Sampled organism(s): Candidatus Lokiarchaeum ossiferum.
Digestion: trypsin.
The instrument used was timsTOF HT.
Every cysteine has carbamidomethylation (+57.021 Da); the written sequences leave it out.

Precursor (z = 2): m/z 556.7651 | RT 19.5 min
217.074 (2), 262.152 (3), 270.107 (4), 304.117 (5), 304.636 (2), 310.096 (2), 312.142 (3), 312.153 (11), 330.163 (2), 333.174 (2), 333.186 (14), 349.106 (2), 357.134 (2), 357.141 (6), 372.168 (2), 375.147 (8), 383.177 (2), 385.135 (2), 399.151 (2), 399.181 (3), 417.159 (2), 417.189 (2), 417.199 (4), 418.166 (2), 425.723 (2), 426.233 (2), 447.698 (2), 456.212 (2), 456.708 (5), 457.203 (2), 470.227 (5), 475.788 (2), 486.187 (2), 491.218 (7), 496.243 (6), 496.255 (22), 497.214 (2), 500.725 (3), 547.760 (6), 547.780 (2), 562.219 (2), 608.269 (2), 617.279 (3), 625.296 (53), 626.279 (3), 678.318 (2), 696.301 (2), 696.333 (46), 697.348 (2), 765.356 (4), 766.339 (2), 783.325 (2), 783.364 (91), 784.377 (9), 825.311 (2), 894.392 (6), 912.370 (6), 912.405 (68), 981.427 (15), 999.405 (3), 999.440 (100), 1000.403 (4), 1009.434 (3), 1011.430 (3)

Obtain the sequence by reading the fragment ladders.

Precursor m/z = 556.7651, charge = 2+, neutral mass = 1111.516 Da.

The y ladder begins at 19.018 (water plus a proton) and is read from the C-terminus:
y2 262.152: +243.134 = possibly D + K, or R + S
y3 333.186: +71.034 = A
y4 496.255: +163.069 = Y
y5 625.296: +129.041 = E
y6 696.333: +71.037 = A
y7 783.364: +87.031 = S
y8 912.405: +129.041 = E
y9 999.440: +87.035 = S
Last y ion to MH+: 113.08 = L/I

The b-ion series, read from the N-terminus, with a start of 1.007 (one proton):
b(n) 330.163: +329.156 = an unassigned stretch
b(n) 417.199: +87.036 = S
b(n) 617.279: +200.080 = possibly A + E

Putting the steps together: LSESAEYA[243.134 Da]. This is not a full sequence. L = Leu or Ile.

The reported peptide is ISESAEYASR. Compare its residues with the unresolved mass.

- SR: calculated 243.133, observed 243.134
Total: 1111.515 Da calculated, 1111.516 Da from the precursor.

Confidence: 99%
Peak identities: {"262.15": "y_2", "304.12": "internal-SES", "304.64": "y_5-NH3^2", "312.15": "b_3-H2O", "330.16": "b_3", "333.19": "y_3", "383.18": "y_7-H2O^2", "417.16": "internal-ESAE", "417.20": "b_4", "447.70": "y_8-H2O^2", "456.71": "y_8^2", "470.23": "b_5-H2O", "491.22": "y_9-H2O^2", "496.26": "y_4", "547.76": "precursor-H2O^2", "608.27": "y_5-NH3", "617.28": "b_6", "625.30": "y_5", "678.32": "y_6-H2O", "696.33": "y_6", "765.36": "y_7-H2O", "766.34": "y_7-NH3", "783.36": "y_7", "894.39": "y_8-H2O", "912.41": "y_8", "981.43": "y_9-H2O", "999.44": "y_9"}